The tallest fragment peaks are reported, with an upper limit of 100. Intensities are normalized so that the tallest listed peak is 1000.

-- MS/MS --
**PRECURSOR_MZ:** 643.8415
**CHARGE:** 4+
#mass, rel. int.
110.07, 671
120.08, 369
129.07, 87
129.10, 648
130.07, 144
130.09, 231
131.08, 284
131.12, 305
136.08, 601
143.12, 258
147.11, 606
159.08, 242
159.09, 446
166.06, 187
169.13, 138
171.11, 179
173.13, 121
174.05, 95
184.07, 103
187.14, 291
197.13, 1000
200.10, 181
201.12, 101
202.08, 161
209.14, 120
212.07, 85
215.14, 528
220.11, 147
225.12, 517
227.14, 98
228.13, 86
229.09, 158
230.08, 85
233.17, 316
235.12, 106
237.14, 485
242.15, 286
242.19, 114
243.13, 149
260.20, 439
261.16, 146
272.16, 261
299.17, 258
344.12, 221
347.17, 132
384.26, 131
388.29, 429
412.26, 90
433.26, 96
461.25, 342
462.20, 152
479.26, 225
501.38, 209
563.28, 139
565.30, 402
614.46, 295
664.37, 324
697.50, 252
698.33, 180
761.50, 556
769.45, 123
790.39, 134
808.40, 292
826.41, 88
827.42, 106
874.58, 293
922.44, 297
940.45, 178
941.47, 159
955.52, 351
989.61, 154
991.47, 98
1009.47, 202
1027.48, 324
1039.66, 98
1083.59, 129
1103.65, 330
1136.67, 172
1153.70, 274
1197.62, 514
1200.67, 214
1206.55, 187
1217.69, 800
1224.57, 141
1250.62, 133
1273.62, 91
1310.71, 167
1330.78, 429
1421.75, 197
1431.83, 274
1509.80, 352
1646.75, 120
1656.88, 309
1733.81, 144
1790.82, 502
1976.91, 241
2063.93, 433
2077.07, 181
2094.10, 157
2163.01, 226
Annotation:
* 110.07 = imm(H)
* 129.10 = y1-18
* 130.09 = y1-17
* 136.08 = imm(Y)
* 147.11 = y1
* 184.07 = int. NS-18
* 202.08 = int. NS
* 209.14 = int. VH-28
* 215.14 = a2
* 225.12 = b2-18
* 228.13 = int. LN
* 229.09 = int. NN
* 230.08 = int. ND
* 235.12 = int. HP
* 237.14 = int. VH
* 242.19 = y2-18
* 243.13 = b2
* 260.20 = y2
* 344.12 = int. NND
* 388.29 = y3
* 461.25 = b4-18
* 462.20 = int. PSYN
* 479.26 = b4
* 501.38 = y4
* 614.46 = y5
* 697.50 = y6-64
* 761.50 = y6
* 808.40 = b7-18
* 826.41 = b7
* 874.58 = y7
* 922.44 = b8-18
* 940.45 = b8
* 989.61 = y8
* 1009.47 = b9-18
* 1027.48 = b9
* 1039.66 = y9-64
* 1103.65 = y9
* 1153.70 = y10-64
* 1200.67 = y10-17
* 1217.69 = y10
* 1224.57 = b11-18
* 1330.78 = y11
* 1431.83 = y12
* 2077.07 = y18-17
* 2094.10 = y18
Best candidate: (+42.01)-SIVHPSYNSNTLNNDIM(+15.99)LIKLK (prob. 0.55)
Measured neutral mass: 2571.337 Da

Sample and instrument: Sample origin: Homo sapiens. The enzyme used for digestion was trypsin. The instrument used was Orbitrap Exploris 480. Processing: isotope clusters collapsed and converted to charge 1; other peaks left as measured.